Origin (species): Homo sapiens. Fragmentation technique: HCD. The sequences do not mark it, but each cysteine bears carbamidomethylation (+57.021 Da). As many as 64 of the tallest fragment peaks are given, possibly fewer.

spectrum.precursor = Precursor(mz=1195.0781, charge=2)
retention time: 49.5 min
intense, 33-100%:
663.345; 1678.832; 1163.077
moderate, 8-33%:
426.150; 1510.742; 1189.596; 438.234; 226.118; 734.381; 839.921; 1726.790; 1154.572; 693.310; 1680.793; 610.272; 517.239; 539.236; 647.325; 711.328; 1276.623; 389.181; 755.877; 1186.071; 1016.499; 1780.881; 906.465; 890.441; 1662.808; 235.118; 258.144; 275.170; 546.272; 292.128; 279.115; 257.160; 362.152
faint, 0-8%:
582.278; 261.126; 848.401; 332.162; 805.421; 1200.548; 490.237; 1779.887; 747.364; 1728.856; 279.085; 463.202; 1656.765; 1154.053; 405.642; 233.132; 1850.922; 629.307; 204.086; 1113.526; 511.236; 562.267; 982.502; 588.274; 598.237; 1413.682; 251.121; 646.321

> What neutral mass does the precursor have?
Using (m/z − 1.00728) × 2, the mass is 2388.142 Da.

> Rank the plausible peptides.
FMM[+15.9949]IATPAPHSPWTAAPQYQK (fairly high)

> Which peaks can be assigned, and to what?
226.118 int(PQ), 233.132 int(M[+15.9949]I-CO), 235.118 int(PH), 251.121 a2, 257.160 y2-H2O, 258.144 y2-NH3, 261.126 int(M[+15.9949]I), 275.170 y2, 279.085 int(MM[+15.9949]), 279.115 b2, 292.128 int(QY), 332.162 int(M[+15.9949]IA), 362.152 b3-CH4SO, 389.181 int(PQY), 426.150 b3, 438.234 y3, 463.202 int(MM[+15.9949]IA), 490.237 int(PAPHS), 517.239 int(PQYQ), 539.236 b4, 546.272 b5-CH4SO, 582.278 a5, 610.272 b5, 646.321 y5-NH3, 647.325 b6-CH4SO, 663.345 y5, 693.310 b6-H2O, 711.328 b6, 734.381 y6, 747.364 y13-NH3++, 755.877 y13++, 805.421 y7, 839.921 y15++, 890.441 y16++, 906.465 y8, 982.502 y18++, 1113.526 b10, 1163.077 parent-CH4SO++, 1186.071 parent-H2O++, 1189.596 y10, 1200.548 b11, 1276.623 y11, 1413.682 y12, 1510.742 y13, 1662.808 b16-CH4SO, 1678.832 y15, 1726.790 b16, 1779.887 y16, 1780.881 y16 isotope, 1850.922 y17

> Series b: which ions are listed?
b2, b3, b4, b5, b6, b10, b11 and b16.

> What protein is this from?
N-acetylglucosamine-6-sulfatase (GNS, P15586), residues 226 to 246.

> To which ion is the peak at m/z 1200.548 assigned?
m/z 1200.548 corresponds to b11, i.e. the first 11 residues (FMMIATPAPHS), charge 1+.

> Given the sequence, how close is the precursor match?
The expected m/z is 1195.0770, making the error +0.9 ppm.